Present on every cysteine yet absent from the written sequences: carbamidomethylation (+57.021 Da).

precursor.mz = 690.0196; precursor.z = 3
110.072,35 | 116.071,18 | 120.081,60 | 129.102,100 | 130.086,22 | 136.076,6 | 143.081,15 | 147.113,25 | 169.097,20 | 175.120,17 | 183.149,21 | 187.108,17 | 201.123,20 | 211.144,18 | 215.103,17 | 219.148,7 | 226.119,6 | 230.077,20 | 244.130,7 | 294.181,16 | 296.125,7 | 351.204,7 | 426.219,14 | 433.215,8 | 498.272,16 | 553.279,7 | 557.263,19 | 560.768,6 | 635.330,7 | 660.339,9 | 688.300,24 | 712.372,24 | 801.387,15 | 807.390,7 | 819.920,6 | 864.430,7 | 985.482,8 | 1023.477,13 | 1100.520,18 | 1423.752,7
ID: STKDNVPLIDVTQHGFFK with a sodium ion in place of a proton (+21.982 Da); the site is not settled - tentative
Neutral mass: 2067.037 Da
Ions assigned:
110.072  H immonium
120.081  F immonium
129.102  y1-H2O
130.086  y1-NH3
147.113  y1
294.181  y2
498.272  y4
553.279  b10^2+
635.330  y5
712.372  y12^2+
864.430  y7
1100.520  y9

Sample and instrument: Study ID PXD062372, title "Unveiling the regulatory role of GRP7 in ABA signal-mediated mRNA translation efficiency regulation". The sample comes from Arabidopsis thaliana. Sample details: material: seedlings, 3 days old; strain: Col-0; genotype: pACTIN2::FLAG-eL18y transgenic; extract: anti-FLAG immunoprecipitate; method: in-gel digest, nanoLC-MS/MS Q Exactive. For digestion, trypsin was used. The data were collected using HCD fragmentation.